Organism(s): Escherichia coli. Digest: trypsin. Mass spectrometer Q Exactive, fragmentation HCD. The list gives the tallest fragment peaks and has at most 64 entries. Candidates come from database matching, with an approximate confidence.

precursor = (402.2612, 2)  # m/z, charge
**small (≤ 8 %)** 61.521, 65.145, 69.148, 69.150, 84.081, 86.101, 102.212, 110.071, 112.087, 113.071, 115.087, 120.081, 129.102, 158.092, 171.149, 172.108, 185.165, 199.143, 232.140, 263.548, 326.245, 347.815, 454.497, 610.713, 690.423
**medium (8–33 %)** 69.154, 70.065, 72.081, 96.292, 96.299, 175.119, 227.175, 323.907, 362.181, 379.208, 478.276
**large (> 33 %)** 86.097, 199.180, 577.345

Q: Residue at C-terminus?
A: R = arginine.

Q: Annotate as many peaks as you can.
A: {"y1": 175.12, "y2": 232.14, "y3": 379.21, "y4": 478.28, "y5": 577.35, "y6": 690.42, "b2": 227.18, "b3": 326.25, "y1-NH3": 158.09, "y3-NH3": 362.18, "a2": 199.18, "internal VV-CO": 171.15, "internal VV": 199.14, "imm(V)": 72.08, "imm(L/I)": 86.10, "imm(R-NH3)": 112.09, "imm(F)": 120.08}

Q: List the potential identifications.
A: {"LLVVFGR": 0.99}

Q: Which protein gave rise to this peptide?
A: Cyclic di-GMP-binding protein (bcsB, Q8X5L8), residues 314 to 320.

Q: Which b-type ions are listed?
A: b2 and b3.

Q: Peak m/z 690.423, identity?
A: The signal at m/z 690.423 is annotated y6: the last 6 residues (LVVFGR), charge 1+.